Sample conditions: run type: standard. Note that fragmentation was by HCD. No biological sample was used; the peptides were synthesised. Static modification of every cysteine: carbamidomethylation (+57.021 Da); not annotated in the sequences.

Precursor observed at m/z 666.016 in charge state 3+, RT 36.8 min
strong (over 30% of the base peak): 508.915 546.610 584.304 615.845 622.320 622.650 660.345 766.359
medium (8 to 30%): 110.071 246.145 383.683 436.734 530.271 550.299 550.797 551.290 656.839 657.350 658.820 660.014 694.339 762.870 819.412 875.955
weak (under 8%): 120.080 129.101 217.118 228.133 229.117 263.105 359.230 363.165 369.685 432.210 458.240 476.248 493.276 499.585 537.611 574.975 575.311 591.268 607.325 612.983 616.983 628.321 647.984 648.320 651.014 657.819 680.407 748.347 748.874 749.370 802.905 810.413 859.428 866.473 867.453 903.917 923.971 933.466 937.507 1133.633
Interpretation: EQQRSHPPVAADAHLLNL (prob. 99%)
Modifications: none | Intensity explained: 43%
Annotated peaks: imm. H = 110.071; y2-H2O = 228.133; y2-NH3 = 229.117; y2 = 246.145; y3 = 359.230; b6++ = 383.683; b7++ = 432.210; b9++ = 530.271; y12++ = 615.845; b12++ = 658.820; precursor-H2O+++ = 660.014; precursor-NH3+++ = 660.345; y6 = 680.407; b13++ = 694.339; b6-H2O = 748.347; b14++ = 762.870; b6 = 766.359; b15-H2O++ = 810.413; b15++ = 819.412; y8 = 866.473; b16++ = 875.955; b17-H2O++ = 923.971; y9 = 937.507; y11 = 1133.633